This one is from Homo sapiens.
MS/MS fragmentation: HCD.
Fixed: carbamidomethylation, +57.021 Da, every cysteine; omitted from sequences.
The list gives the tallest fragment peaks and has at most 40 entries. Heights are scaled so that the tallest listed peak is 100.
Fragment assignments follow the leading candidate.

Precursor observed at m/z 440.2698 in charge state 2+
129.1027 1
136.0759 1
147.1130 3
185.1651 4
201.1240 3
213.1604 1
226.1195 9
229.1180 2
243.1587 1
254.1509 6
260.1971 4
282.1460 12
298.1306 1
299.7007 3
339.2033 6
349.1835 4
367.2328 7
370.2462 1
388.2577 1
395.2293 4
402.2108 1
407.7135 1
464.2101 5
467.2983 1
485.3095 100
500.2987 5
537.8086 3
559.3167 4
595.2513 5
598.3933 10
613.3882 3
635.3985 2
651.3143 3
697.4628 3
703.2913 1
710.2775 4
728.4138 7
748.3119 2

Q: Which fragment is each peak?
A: y1 +K = 147.1130 | y2 +I = 260.1971 | y3 +Q = 388.2577 | y4 +P = 485.3095 | y4++ = 243.1587 | y5 +L = 598.3933 | y5++ = 299.7007 | y6 +V = 697.4628 | b3 +[Gln->pyro-Glu]-QAV = 282.1460 | b4 +L = 395.2293 | y1-H2O = 129.1027 | y3-H2O = 370.2462 | y4-H2O = 467.2983 | a3 = 254.1509 | a4 = 367.2328 | int. VL-CO = 185.1651 | int. VL = 213.1604 | int. PQ = 226.1195 | int. LPQ = 339.2033

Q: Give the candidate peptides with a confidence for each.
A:
- [Gln->pyro-Glu]-QAVLPQIK (confidence 99%)

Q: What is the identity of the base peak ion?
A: For m/z 485.3095, the assignment is y4: the last 4 residues (PQIK), charge 1+.

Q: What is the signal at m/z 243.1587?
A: The m/z 243.1587 peak is y4++, meaning the last 4 residues (PQIK), charge 2+.